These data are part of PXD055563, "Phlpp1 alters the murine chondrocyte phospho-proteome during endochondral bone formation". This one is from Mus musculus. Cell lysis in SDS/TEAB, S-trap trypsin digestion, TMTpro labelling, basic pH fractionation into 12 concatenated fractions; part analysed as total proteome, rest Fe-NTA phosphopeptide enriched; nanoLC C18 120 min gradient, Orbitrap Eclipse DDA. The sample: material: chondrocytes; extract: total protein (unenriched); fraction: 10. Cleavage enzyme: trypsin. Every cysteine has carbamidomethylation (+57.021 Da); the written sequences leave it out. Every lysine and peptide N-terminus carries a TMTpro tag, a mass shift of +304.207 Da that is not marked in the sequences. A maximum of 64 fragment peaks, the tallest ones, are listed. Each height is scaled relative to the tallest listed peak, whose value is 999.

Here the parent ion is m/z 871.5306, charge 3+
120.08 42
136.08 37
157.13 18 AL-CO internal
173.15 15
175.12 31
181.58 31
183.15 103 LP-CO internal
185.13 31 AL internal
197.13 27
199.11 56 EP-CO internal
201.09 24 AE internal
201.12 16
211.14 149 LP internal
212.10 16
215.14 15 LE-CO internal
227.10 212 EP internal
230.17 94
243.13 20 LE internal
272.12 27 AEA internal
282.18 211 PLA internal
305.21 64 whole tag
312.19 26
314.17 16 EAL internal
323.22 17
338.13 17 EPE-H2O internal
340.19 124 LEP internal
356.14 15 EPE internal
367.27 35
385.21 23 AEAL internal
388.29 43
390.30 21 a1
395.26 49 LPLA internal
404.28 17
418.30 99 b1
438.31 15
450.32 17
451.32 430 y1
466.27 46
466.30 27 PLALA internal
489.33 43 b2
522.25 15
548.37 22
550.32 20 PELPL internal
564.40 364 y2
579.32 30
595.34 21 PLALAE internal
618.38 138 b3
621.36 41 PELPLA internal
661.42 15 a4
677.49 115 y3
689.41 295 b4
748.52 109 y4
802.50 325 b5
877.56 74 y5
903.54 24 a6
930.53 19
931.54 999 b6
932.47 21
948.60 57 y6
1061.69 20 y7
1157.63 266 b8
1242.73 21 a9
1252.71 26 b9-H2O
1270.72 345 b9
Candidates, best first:
- LAEALEPELPLALAEAILK: 99%
Modified residues: only the fixed ones
Molecular formula: C109[13C]14H208N22[15N]4O34
Mass error: +0.1 ppm
Intensity explained: 89%
Bonds covered: 15 of 18
Source protein: Protein adenylyltransferase SelO, mitochondrial (Selenoo, Q9DBC0)
Position in protein: 392-410
Protein's organism: Mus musculus
Residues whose order the peaks leave open: P7-E8, P10-A12